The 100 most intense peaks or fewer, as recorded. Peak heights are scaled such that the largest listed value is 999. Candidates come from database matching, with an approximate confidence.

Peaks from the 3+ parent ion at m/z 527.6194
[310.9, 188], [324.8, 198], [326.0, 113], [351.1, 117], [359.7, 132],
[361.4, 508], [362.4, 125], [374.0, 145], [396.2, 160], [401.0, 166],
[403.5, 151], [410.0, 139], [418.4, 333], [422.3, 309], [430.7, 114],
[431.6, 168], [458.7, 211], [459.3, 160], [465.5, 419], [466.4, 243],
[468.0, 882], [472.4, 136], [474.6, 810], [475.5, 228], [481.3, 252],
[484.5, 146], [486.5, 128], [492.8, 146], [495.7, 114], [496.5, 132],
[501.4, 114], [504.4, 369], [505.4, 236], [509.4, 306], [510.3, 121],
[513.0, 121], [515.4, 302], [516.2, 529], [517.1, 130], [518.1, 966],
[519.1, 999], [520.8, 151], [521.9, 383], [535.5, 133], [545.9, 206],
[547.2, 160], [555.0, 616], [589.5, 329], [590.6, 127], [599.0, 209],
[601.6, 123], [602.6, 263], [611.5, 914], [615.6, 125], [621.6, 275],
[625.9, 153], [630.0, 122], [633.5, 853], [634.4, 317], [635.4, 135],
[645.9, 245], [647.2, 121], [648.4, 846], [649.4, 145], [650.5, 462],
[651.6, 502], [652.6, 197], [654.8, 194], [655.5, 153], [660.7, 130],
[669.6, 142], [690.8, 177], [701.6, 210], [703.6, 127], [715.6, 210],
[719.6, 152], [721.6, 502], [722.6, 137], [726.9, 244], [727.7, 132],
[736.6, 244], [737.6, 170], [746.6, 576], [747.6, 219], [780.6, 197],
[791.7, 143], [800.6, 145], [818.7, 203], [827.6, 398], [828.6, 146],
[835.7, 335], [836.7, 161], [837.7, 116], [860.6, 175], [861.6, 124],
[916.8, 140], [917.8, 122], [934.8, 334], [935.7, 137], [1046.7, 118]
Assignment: ARFEELNADLFKK, probability 0.99
Mods: none
Error: +0.3 ppm
Explained intensity: 24%
Cleavages seen: 7 of 12
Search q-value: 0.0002
Observed mass: 1579.836 Da
Residues the ladder does not order: A1-E4, F11-K13
Explained peaks: 361.4 y6²⁺, 374.0 b6²⁺, 418.4 y7²⁺, 422.3 y3, 504.4 b4, 521.9 prec-H2O³⁺, 535.5 y4, 633.5 b5, 634.4 b5 13C, 650.5 y5, 721.6 y6, 722.6 y6 13C, 746.6 b6, 747.6 b6 13C, 835.7 y7, 836.7 y7 13C, 860.6 b7, 861.6 b7 13C, 1046.7 b9

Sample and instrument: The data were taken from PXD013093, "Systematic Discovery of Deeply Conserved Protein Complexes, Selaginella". Sample species: Selaginella moellendorffii. Experimental condition: run type: fraction series; material: green tissue; extract: native protein extract, size exclusion chromatography; fraction: SEC fraction 20. Digestion protease: trypsin. The spectra were recorded on Orbitrap Fusion Lumos. MS2 resolution: low (0.5 m/z tolerance).